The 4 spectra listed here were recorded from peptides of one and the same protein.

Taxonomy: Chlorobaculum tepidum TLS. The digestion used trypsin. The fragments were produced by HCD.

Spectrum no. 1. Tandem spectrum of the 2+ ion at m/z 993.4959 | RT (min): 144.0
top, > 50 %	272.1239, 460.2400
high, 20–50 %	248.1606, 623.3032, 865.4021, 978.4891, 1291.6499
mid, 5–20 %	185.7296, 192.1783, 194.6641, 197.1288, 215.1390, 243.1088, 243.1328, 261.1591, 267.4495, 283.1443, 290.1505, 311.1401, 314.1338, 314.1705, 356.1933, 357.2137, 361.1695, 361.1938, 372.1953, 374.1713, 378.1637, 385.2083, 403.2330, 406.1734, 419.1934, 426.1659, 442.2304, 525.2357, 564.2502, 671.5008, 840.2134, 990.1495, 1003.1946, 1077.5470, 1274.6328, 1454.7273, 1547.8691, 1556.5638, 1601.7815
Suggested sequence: AAEIFYDVVINQYPDTK
Probability correct: 99%
Fragment annotation: y4+ 460.2400; b3+ 272.1239; y2+ 248.1606; y8+ 978.4891; y7+ 865.4021; y5+ 623.3032; y11+ 1291.6499; y13+ 1601.7815; y4-H2O+ 442.2304; internal-INQ 356.1933; y9+ 1077.5470; b4+ 385.2083; internal-NQ 243.1088; internal-FYD 426.1659; internal-NQY 406.1734; internal-PDT 314.1338; internal-FYDV 525.2357; internal-AEI 314.1705; a4+ 357.2137; y11-NH3+ 1274.6328; internal-FY-CO 283.1443; internal-IF 261.1591; internal-EI 243.1328; y12+ 1454.7273; internal-YDV 378.1637; internal-EI-CO 215.1390; internal-FY 311.1401

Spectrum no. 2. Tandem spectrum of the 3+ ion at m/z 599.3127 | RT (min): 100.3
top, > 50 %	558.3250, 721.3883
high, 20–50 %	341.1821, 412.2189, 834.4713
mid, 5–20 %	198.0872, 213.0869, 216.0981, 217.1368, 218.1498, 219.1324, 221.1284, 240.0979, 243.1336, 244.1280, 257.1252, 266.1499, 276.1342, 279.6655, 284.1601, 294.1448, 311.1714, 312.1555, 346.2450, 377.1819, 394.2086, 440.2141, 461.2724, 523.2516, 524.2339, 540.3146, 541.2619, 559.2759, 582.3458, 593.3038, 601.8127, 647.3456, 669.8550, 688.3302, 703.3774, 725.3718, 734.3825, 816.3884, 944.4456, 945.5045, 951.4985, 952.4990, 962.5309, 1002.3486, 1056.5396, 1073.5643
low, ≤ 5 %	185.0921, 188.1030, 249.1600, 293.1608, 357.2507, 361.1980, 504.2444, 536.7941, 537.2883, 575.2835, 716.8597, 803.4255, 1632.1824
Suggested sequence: QSIETFQQLYPDKAK
Probability correct: 99%
Fragment annotation: y5+ 558.3250; y6+ 721.3883; internal-PDK 341.1821; y7+ 834.4713; internal-PDKA 412.2189; b5-H2O+ 541.2619; y8+ 962.5309; b8-H2O+ 944.4456; b7-H2O+ 816.3884; y8-NH3+ 945.5045; b6-H2O+ 688.3302; internal-FQ 276.1342; y3+ 346.2450; internal-PD 213.0869; b4-H2O+ 440.2141; y4+ 461.2724; b2-H2O+ 198.0872; y12++ 734.3825; y5++ 279.6655; y9-NH3+ 1073.5643; b2+ 216.0981; y12-H2O++ 725.3718; b3-NH3+ 312.1555; y2+ 218.1498; y5-H2O+ 540.3146; b5+ 559.2759; internal-QQ 257.1252; b3-H2O+ 311.1714; internal-TFQ 377.1819; precursor-H2O+++ 593.3038; internal-IE 243.1336; y6-H2O+ 703.3774; y11++ 669.8550; internal-DK 244.1280; y9-NH3++ 537.2883; a2+ 188.1030; y9-H2O++ 536.7941; y6++ 361.1980; internal-YPDK 504.2444; internal-PD-CO 185.0921

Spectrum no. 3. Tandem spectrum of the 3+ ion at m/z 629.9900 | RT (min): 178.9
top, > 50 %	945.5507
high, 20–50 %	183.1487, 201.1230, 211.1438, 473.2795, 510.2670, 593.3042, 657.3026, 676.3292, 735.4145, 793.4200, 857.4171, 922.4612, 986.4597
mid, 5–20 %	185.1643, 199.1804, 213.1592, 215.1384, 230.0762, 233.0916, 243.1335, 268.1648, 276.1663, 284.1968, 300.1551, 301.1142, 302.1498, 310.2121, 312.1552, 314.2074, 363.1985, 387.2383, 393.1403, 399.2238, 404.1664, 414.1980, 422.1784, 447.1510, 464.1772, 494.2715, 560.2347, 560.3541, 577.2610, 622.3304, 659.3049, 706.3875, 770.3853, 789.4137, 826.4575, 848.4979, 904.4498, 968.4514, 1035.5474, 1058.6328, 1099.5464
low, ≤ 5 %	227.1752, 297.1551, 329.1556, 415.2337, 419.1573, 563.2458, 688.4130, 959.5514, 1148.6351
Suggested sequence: YNDAIVILESLM(ox)FSTR
Probability correct: 99%
Fragment annotation: y8-CH4SO+ 922.4612; y7-CH4SO+ 793.4200; y8+ 986.4597; y4+ 510.2670; y5+ 657.3026; y7+ 857.4171; b6+ 676.3292; y5-CH4SO+ 593.3042; y9-CH4SO+ 1035.5474; b3+ 393.1403; b5+ 577.2610; y3+ 363.1985; b4+ 464.1772; y9+ 1099.5464; y6+ 770.3853; internal-NDA 301.1142; y6-CH4SO+ 706.3875; b6-NH3+ 659.3049; b4-NH3+ 447.1510; b7+ 789.4137; internal-NDAI 414.1980; y2+ 276.1663; y8-H2O+ 968.4514; internal-DAI 300.1551; internal-AIV 284.1968; internal-DAIV 399.2238; b5-NH3+ 560.2347; y5++ 329.1556; y10-CH4SO+ 1148.6351; y5-CH4SO++ 297.1551

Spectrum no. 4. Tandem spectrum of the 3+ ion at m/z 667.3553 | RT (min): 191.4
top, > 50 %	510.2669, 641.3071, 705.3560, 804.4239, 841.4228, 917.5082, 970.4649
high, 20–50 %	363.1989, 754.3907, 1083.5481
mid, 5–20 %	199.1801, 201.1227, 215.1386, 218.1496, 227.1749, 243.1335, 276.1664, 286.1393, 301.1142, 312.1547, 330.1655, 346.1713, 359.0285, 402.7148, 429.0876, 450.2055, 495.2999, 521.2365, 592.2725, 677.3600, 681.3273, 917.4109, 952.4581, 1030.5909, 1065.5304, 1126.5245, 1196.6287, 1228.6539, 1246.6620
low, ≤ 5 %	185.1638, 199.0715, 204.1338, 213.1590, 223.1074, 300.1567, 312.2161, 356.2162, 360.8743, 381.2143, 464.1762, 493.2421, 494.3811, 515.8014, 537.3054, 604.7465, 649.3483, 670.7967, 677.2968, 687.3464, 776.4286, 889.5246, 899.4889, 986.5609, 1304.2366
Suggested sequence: KYNDAIVILESLMFSTR
Probability correct: 99%
Fragment annotation: b7+ 804.4239; b8+ 917.5082; y5+ 641.3071; y7+ 841.4228; y8+ 970.4649; y4+ 510.2669; b6+ 705.3560; y9+ 1083.5481; y6+ 754.3907; y3+ 363.1989; y5-H2O++ 312.1547; y8-H2O+ 952.4581; b9+ 1030.5909; b11-H2O+ 1228.6539; internal-LE 243.1335; a6+ 677.3600; b5+ 592.2725; y2+ 276.1664; internal-IL 227.1749; b4+ 521.2365; internal-LES 330.1655; internal-LE-CO 215.1386; y9-H2O+ 1065.5304; internal-NDA 301.1142; internal-SL 201.1227; y10+ 1196.6287; b7++ 402.7148; internal-IL-CO 199.1801; y3-NH3+ 346.1713; b11+ 1246.6620; a7+ 776.4286; y4-NH3+ 493.2421; b9++ 515.8014; internal-YNDA 464.1762; internal-IV-CO 185.1638; b6-H2O+ 687.3464; internal-ILE 356.2162; internal-IV 213.1590; internal-DAI 300.1567

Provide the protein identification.
Outer membrane lipoprotein BamD-like domain-containing protein (CT0017, Q8KGF1).

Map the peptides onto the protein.
KYNDAIVILESLMFSTR (130-146), YNDAIVILESLMFSTR (131-146), AAEIFYDVVINQYPDTK (305-321), QSIETFQQLYPDKAK (345-359).

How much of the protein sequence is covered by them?
covered=49; length=382 residues; coverage=13%